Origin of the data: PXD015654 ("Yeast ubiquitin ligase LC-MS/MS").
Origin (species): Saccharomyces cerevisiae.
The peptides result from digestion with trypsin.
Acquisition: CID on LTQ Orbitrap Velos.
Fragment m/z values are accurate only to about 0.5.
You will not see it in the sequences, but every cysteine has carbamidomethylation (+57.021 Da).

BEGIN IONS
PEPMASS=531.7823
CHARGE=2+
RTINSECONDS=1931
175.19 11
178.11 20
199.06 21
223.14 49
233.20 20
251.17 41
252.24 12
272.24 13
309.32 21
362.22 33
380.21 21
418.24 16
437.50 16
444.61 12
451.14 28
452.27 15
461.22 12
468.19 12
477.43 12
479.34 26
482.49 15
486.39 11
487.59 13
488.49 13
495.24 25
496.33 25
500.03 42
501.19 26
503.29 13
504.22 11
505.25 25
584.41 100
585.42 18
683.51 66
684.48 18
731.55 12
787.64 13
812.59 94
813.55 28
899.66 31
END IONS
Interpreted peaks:
| m/z | ion |
|---|---|
| 223.14 | a2 |
| 233.20 | b2-H2O |
| 251.17 | b2 |
| 252.24 | y2 |
| 309.32 | y3 |
| 362.22 | b3-H2O |
| 380.21 | b3 |
| 437.50 | y4 |
| 461.22 | b4-H2O |
| 479.34 | b4 |
| 584.41 | y5 |
| 585.42 | y5+i |
| 683.51 | y6 |
| 684.48 | y6+i |
| 812.59 | y7 |
| 813.55 | y7+i |
| 899.66 | y8 |
Top hit: YSEVFQGVK(+6.02) (confident)
Molecular formula: C43[13C]6H73N11O15 | Monoisotopic mass: 1061.5489 Da | Explained intensity: 60% | Taxon: Saccharomyces cerevisiae | Residues whose order the peaks leave open: V8-K9